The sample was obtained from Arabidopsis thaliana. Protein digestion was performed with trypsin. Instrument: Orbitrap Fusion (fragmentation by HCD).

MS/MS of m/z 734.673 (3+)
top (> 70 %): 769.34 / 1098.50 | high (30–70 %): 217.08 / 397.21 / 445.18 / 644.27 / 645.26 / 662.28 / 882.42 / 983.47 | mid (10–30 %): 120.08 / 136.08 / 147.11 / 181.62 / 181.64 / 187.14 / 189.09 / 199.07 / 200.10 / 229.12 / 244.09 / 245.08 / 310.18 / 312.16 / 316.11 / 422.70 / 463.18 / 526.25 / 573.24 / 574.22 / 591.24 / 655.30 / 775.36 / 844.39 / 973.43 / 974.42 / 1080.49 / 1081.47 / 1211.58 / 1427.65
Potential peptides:
- QAFDEAISELDTLNEESYK: secure, 99%
Mods: none; Formula: C95H144N22O38; Monoisotopic mass: 2201.0012 Da; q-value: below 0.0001; Precursor neutral mass: 2200.997 Da
Explained peaks: Imm-F 120.08, Imm-Y 136.08, y1 147.11, internal-SE-CO 189.09, internal-SE-H2O 199.07, b2 200.10, internal-SE 217.08, internal-LD 229.12, internal-NE 244.09, internal-DE 245.08, y2 310.18, internal-DEA 316.11, y3 397.21, b4-NH3 445.18, internal-AFDE 463.18, y4 526.25, b5-H2O 573.24, b5-NH3 574.22, b5 591.24, b6-H2O 644.27, b6-NH3 645.26, y5 655.30, b6 662.28, y6 769.34, b7 775.36, b8-H2O 844.39, y7 882.42, b9-H2O 973.43, y8 983.47, y9-H2O 1080.49, y9-NH3 1081.47, y9 1098.50, y10 1211.58, y12 1427.65